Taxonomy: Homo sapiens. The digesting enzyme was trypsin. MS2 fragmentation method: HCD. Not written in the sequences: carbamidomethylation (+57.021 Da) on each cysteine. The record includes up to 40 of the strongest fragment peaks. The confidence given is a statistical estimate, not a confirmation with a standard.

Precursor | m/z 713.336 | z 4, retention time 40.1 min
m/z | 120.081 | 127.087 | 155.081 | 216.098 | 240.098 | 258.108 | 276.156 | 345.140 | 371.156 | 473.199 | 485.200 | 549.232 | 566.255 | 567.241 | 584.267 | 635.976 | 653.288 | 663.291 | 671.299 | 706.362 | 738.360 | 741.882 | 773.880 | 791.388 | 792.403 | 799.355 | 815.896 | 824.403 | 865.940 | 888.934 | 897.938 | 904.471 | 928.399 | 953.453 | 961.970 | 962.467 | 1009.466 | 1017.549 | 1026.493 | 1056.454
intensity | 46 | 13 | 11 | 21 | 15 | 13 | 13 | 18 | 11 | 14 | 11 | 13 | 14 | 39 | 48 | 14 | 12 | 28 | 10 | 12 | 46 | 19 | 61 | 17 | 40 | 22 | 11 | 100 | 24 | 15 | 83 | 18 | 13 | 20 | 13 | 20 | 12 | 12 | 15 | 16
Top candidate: GPSENVSQEQFTASM[Oxidation]SHLLKGNSEEK 0.95
Elemental formula: C118H188N34O46S
Share of listed intensity explained: 96%
Source protein: MTOR-associated protein MEAK7 (MEAK7, Q6P9B6)
Organism: Homo sapiens
Precursor neutral mass: 2849.315 Da
Assigned peaks: y15²⁺ (824.40), y16²⁺ (897.94), y14²⁺ (773.88), b6 (584.27), y13²⁺ (738.36), imm F (120.08), y15-CH4SO²⁺ (792.40), b6-NH3 (567.24), y6 (663.29), y16-CH4SO²⁺ (865.94), b8 (799.36), int SQ (216.10), y17²⁺ M+1 (962.47), y17-NH3²⁺ (953.45), y14-CH4SO²⁺ (741.88), int SQE (345.14), y8 (904.47), y7 (791.39), b10 (1056.45), y18²⁺ (1026.49), y16-H2O²⁺ (888.93), int QE-H2O (240.10), int SQEQ (473.20), b6-H2O (566.26), a2 (127.09), y2 (276.16), y17²⁺ (961.97), b9 (928.40), int QE (258.11), b7-H2O (653.29), y9 (1017.55), y13-CH4SO²⁺ (706.36), b4 (371.16), b2 (155.08), y15-NH3²⁺ (815.90), b5 (485.20), b7 (671.30)